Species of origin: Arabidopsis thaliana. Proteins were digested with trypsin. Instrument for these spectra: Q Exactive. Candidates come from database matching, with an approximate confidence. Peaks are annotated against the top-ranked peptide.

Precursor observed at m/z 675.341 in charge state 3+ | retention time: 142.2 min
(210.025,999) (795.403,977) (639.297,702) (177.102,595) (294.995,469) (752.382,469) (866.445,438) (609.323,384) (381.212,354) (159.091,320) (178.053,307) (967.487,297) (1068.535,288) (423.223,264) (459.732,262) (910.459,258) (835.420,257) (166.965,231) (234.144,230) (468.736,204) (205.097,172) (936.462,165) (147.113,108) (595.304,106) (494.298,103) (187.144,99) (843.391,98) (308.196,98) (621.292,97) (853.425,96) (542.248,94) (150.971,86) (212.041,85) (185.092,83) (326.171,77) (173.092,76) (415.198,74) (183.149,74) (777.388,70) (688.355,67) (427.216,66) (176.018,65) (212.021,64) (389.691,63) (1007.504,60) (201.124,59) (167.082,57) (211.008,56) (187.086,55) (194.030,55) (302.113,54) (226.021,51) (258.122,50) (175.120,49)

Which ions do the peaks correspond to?
795.403 = y6, 639.297 = internal PPIDSE, 177.102 = a2, 866.445 = y7, 609.323 = y5, 381.212 = y3, 159.091 = imm. W, 967.487 = y8, 1068.535 = y9, 423.223 = internal PPID, 910.459 = y16^2+, 234.144 = y2, 205.097 = b2, 147.113 = y1, 494.298 = y4, 843.391 = b8, 308.196 = internal PPI, 853.425 = y15-17^2+, 542.248 = internal PIDSE, 326.171 = internal PID, 173.092 = internal TA, 415.198 = internal WDI, 777.388 = y6-18, 389.691 = y6-17^2+, 187.086 = b2-18, 302.113 = internal WD, 258.122 = internal AW

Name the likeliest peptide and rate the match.
GFPPIDSEITTAWDIFSK (confidence 0.99)

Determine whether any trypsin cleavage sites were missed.
None present.

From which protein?
Long chain acyl-CoA synthetase 1 (LACS1, O22898), residues 33 to 50 (shared; other genes: 4).

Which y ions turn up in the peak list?
y1, y2, y3, y4, y5, y6, y7, y8, y9 and y16.

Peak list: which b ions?
b2 and b8.